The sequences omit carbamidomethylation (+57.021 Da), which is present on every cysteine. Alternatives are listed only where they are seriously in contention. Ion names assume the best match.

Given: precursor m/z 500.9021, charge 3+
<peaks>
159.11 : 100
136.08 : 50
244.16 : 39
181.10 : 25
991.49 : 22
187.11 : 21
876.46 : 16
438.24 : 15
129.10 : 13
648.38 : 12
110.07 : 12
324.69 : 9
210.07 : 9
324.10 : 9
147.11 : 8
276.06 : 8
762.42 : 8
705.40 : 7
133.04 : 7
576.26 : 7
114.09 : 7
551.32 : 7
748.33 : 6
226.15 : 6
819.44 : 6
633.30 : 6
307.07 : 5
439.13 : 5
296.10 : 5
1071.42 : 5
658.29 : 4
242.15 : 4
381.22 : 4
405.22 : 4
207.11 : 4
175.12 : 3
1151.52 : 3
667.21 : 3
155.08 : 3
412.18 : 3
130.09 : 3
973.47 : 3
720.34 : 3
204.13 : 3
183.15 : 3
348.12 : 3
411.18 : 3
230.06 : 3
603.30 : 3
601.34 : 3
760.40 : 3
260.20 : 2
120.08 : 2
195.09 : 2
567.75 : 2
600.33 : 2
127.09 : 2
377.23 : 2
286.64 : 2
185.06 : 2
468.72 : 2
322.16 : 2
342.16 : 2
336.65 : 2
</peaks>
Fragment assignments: 147.11: y1+, 244.16: y2+, 381.22: y3+, 438.24: y4+, 551.32: y5+, 648.38: y6+, 324.69: y6++, 705.40: y7+, 762.42: y8+, 819.44: y9+, 876.46: y10+, 991.49: y11+, 1151.52: y12+, 576.26: y12++, 187.11: b2+, 129.10: y1-H2O+, 130.09: y1-NH3+, 226.15: y2-H2O+, 973.47: y11-H2O+, 567.75: y12-NH3++, 159.11: a2+, 127.09: int GP-CO, 155.08: int GP, 195.09: int GH, 276.06: int CD, 296.10: int YC-CO, 324.10: int YC, 405.22: int PLGH, 439.13: int YCD, 110.07: imm. H, 133.04: imm. C(cam), 136.08: imm. Y
Sequence: SVYCDGGGGPLGHPK (high, 99%)
Chemical formula: C64H97N19O21S | Mass error: +1.2 ppm | Explained intensity: 76% | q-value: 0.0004 | Protein: NADH dehydrogenase [ubiquinone] iron-sulfur protein 6, mitochondrial (LOC116296604, A0A6P8I700) | Residues: 81-95 | Neutral mass: 1499.684 Da | Residues the ladder does not order: S1-V2

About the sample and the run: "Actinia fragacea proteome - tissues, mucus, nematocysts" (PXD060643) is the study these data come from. The analysed material came from Actinia fragacea. Sample details: extract: SDT buffer protein extract, trypsin digest. Protease for the digest: trypsin. Acquired on Q Exactive HF.